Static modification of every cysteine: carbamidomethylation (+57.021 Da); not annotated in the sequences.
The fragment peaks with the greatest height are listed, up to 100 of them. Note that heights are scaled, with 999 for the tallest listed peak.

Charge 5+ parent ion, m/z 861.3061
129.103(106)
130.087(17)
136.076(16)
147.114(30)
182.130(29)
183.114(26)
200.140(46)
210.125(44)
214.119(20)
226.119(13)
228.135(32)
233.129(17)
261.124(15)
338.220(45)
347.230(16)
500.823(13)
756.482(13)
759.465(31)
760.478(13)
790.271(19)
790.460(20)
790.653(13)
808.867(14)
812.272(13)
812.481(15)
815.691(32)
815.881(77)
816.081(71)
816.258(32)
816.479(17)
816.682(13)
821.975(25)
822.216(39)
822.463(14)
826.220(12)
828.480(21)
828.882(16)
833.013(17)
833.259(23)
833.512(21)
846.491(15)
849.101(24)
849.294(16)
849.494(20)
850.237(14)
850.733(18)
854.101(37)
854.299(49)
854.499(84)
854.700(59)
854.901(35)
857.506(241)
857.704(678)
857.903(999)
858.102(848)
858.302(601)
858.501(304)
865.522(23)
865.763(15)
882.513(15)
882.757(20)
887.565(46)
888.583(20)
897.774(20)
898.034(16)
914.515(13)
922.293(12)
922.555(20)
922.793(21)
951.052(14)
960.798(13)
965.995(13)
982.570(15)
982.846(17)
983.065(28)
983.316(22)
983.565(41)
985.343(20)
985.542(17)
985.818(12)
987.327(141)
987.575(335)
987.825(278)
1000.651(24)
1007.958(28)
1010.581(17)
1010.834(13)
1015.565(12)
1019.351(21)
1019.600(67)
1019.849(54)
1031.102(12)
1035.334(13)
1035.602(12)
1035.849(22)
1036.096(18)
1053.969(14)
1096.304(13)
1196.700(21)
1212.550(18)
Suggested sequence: QVKPYVEEGLHPQIIIRAFRTATQLAVNKIKEIAVTVK via the M+1 peak - very low or QVKPYVEEGLHPQIIIRAFRTATQLAVN(+0.98)KIKEIAVTVK - very low or QVKPYVEEGLHPQ(+0.98)IIIRAFRTATQLAVNKIKEIAVTVK - very low or QVKPYVEEGLHPQIIIRAFRTATQ(+0.98)LAVNKIKEIAVTVK - very low
Marked peaks (top candidate): y1-H2O (129.103) | y1-NH3 (130.087) | Y immonium (136.076) | y1 (147.114) | a2 (200.140) | b2-H2O (210.125) | b2 (228.135) | b3-H2O (338.220) | y3 (347.230) | y9(2+) (500.823) | y7 (759.465) | y23(3+) (857.506) | precursor-NH3(5+) (857.704) | precursor-NH3(5+) iso1 (857.903) | precursor-NH3(5+) iso2 (858.102) | precursor-NH3(5+) iso3 (858.302) | y8 (887.565) | b16-NH3(2+) (914.515) | y9 (1000.651) | y27(3+) (1007.958)

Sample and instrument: Sample: Homo sapiens. Protease used: trypsin. Fragmentation mode: HCD.